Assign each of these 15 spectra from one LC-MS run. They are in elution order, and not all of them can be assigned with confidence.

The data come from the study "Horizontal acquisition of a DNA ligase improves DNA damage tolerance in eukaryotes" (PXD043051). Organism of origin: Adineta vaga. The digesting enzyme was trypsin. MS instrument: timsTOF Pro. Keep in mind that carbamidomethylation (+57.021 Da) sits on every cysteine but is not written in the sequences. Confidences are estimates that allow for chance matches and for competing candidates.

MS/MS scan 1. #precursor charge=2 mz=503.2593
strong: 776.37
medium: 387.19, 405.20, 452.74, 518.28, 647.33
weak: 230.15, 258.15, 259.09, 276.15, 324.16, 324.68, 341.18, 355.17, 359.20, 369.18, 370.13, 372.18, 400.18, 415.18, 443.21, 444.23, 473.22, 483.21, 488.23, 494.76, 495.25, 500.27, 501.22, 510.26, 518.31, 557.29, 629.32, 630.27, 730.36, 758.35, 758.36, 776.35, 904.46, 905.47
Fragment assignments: 276.15: y(2), 405.20: y(3), 518.28: y(4), 647.33: y(5), 776.37: y(6), 904.46: y(7), 452.74: y(7)++, 230.15: b(2), 488.23: b(4), 730.36: b(6), 258.15: y(2)-H2O, 387.19: y(3)-H2O, 500.27: y(4)-H2O, 629.32: y(5)-H2O, 758.36: y(6)-H2O, 341.18: b(3)-H2O, 259.09: int. EE, 372.18: int. EEL, 501.22: int. EELE, 905.47: y(7) isotope
Sequences that fit:
- TKEELEEK	0.95
Theoretical neutral mass: 1004.5026 Da
Error: +1.4 ppm
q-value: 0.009

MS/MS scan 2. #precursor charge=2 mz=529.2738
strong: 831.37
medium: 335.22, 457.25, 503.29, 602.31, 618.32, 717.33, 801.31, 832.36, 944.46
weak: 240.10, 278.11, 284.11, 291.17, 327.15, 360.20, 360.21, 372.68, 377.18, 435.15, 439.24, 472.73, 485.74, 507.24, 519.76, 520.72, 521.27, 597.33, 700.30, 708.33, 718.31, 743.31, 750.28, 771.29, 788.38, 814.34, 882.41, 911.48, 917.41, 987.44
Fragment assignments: 360.20: y(3), 602.31: y(5), 717.33: y(6), 831.37: y(7), 944.46: y(8), 472.73: y(8)++, 700.30: y(6)-NH3, 814.34: y(7)-NH3
Sequences that fit:
- ILNDQNGQR	0.90
Theoretical neutral mass: 1056.5312 Da
Error: +1.7 ppm
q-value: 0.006

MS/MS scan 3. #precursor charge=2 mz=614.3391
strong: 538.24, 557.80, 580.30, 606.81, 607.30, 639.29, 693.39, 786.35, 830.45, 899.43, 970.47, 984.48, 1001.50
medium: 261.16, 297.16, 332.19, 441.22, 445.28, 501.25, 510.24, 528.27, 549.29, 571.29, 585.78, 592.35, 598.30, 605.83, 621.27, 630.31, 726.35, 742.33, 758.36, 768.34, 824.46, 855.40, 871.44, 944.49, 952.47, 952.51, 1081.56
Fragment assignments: 630.31: y(5), 1001.50: y(8), 501.25: y(8)++, 557.80: y(9)++, 824.46: b(7), 952.51: b(8), 1081.56: b(9), 984.48: y(8)-NH3, 549.29: y(9)-NH3++, 605.83: precursor-NH3++
Sequences that fit:
- LLSQRPEQEK	0.95
Theoretical neutral mass: 1226.6619 Da
Error: +1.4 ppm
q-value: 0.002

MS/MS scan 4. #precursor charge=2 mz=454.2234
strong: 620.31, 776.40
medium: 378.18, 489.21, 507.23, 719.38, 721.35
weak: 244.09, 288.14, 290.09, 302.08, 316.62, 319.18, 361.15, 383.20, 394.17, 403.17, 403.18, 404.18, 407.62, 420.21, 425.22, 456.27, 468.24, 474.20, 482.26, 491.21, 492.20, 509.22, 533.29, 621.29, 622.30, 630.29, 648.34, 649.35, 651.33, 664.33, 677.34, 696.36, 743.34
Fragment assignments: 378.18: y(3), 507.23: y(4), 620.31: y(5), 719.38: y(6), 776.40: y(7), 288.14: b(3), 361.15: y(3)-NH3, 489.21: y(4)-H2O, 403.17: int. IEC, 474.20: int. IECA
Sequences that fit:
- MGVIECAK	0.95
Theoretical neutral mass: 906.4303 Da
Error: +2.1 ppm
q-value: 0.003

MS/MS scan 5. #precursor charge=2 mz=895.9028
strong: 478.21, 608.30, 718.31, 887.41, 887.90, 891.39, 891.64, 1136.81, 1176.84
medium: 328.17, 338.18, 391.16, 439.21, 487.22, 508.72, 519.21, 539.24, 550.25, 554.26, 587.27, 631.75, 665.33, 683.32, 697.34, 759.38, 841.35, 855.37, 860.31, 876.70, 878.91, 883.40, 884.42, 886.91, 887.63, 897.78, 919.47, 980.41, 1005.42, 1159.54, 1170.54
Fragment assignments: -
Sequences that fit: unassigned

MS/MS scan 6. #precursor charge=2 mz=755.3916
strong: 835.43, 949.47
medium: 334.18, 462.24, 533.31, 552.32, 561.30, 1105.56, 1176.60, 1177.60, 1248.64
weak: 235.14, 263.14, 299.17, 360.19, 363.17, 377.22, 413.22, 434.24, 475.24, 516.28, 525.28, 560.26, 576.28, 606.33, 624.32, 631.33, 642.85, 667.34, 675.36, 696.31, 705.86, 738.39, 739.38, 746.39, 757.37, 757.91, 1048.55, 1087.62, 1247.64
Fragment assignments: -
Sequences that fit: unidentified

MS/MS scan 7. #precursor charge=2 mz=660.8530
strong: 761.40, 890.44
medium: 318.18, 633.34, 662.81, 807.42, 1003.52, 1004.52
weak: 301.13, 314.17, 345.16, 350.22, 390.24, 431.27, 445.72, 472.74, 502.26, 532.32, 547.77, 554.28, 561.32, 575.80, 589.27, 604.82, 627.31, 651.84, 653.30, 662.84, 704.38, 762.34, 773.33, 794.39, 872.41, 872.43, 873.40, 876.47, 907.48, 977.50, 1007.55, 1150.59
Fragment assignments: 390.24: y(3), 633.34: y(5), 704.38: y(6), 761.40: y(7), 890.44: y(8), 445.72: y(8)++, 1003.52: y(9), 502.26: y(9)++, 1150.59: y(10), 575.80: y(10)++, 318.18: b(3), 431.27: b(4), 872.43: y(8)-H2O, 651.84: precursor-H2O++, 1004.52: y(9) isotope
Sequences that fit:
- GLFLEGAGWDKK	0.98
Theoretical neutral mass: 1319.6874 Da
Error: +3.1 ppm
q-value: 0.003

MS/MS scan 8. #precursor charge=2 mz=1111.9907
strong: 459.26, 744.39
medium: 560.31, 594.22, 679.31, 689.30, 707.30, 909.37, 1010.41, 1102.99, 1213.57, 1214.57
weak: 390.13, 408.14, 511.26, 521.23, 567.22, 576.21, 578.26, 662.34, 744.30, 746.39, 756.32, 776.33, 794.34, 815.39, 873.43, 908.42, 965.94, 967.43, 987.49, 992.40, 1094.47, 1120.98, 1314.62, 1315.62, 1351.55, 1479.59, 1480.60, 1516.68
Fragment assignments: -
Sequences that fit: not identified

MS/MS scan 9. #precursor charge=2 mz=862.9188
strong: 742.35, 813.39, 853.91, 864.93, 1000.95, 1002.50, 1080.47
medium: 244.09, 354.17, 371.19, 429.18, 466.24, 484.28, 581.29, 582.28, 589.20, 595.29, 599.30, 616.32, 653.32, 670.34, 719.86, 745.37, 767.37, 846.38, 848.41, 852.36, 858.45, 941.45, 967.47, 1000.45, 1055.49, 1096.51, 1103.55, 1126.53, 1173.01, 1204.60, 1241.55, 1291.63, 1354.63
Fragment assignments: 466.24: y(3), 595.29: y(4), 742.35: y(5), 813.39: y(6), 941.45: y(7), 1055.49: y(8), 1126.53: y(9), 1241.55: y(10), 1354.63: y(11), 371.19: b(3), 484.28: b(4), 599.30: b(5), 670.34: b(6), 354.17: b(3)-NH3, 581.29: b(5)-H2O, 582.28: b(5)-NH3, 653.32: b(6)-NH3, 767.37: b(7)-NH3, 853.91: precursor-H2O++, 429.18: int. DANQ
Sequences that fit:
- QLEIDANQAFEQYR	0.99
Theoretical neutral mass: 1723.8166 Da
Error: +3.8 ppm
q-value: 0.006

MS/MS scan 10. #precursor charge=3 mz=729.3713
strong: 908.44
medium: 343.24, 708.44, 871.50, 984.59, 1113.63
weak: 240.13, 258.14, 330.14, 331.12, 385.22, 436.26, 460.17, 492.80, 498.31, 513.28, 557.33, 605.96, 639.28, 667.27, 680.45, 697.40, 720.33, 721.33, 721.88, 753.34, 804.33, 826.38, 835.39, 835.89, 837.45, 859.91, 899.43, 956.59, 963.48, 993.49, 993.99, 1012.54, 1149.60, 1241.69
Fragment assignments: -
Sequences that fit: not identified

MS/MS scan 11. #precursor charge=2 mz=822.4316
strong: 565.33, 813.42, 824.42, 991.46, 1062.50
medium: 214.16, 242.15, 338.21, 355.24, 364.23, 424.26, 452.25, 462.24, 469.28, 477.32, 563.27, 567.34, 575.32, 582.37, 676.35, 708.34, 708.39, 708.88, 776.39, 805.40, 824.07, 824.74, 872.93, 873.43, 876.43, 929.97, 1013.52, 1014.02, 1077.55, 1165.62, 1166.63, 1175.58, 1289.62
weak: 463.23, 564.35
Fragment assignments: 1062.50: y(9), 1175.58: y(10), 1289.62: y(11), 242.15: b(2), 355.24: b(3), 469.28: b(4), 582.37: b(5), 338.21: b(3)-NH3, 452.25: b(4)-NH3, 564.35: b(5)-H2O, 565.33: b(5)-NH3, 214.16: a(2), 813.42: precursor-H2O++
Sequences that fit:
- IQLNLVQDM[Oxidation]TTHSK	0.45
- none of these	0.55

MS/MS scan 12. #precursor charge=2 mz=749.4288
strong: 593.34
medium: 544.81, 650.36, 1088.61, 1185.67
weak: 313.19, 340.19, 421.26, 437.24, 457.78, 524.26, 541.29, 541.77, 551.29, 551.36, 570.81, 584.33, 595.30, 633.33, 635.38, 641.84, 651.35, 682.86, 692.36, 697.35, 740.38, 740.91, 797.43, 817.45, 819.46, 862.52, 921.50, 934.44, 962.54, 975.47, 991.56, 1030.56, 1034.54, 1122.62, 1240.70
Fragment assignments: 421.26: y(3), 635.38: y(5), 862.52: y(7), 991.56: y(8), 1088.61: y(9), 544.81: y(9)++, 1185.67: y(10), 593.34: y(10)++, 650.36: y(11)++, 313.19: b(3), 584.33: y(10)-H2O++, 641.84: y(11)-NH3++, 740.91: precursor-NH3++, 340.19: int. PEL, 551.29: int. PPELN
Sequences that fit:
- VVNPPELNTIVFR	0.98
Theoretical neutral mass: 1496.8351 Da
Error: +5.3 ppm
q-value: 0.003

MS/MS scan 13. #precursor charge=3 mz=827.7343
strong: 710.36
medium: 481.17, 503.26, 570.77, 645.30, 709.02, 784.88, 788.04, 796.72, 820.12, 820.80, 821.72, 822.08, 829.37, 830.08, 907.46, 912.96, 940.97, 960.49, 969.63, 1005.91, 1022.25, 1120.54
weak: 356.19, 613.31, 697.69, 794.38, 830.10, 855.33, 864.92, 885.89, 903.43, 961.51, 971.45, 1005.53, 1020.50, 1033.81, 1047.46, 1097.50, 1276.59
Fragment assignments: -
Sequences that fit: unknown

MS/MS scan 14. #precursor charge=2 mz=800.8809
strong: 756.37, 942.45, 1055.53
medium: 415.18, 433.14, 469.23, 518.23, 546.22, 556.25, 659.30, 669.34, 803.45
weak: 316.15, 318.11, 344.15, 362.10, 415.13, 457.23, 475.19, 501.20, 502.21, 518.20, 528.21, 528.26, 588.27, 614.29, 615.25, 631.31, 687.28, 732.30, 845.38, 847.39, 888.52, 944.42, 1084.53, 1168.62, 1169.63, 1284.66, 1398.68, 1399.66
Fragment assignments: -
Sequences that fit: no peptide assigned

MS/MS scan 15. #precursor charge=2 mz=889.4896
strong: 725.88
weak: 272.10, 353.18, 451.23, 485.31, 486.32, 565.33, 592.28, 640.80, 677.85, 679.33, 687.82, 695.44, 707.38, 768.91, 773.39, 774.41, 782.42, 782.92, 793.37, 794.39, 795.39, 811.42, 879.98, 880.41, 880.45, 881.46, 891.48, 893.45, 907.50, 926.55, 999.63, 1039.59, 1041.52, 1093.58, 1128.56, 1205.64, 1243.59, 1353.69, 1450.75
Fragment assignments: 707.38: y(6), 907.50: y(8), 1093.58: y(9), 1353.69: y(11), 1450.75: y(12), 725.88: y(12)++, 782.42: y(13)++, 782.92: y(13)++ isotope
Sequences that fit:
- TILPPYWSLGFQLSR	0.90
Theoretical neutral mass: 1776.9563 Da
Error: +4.7 ppm
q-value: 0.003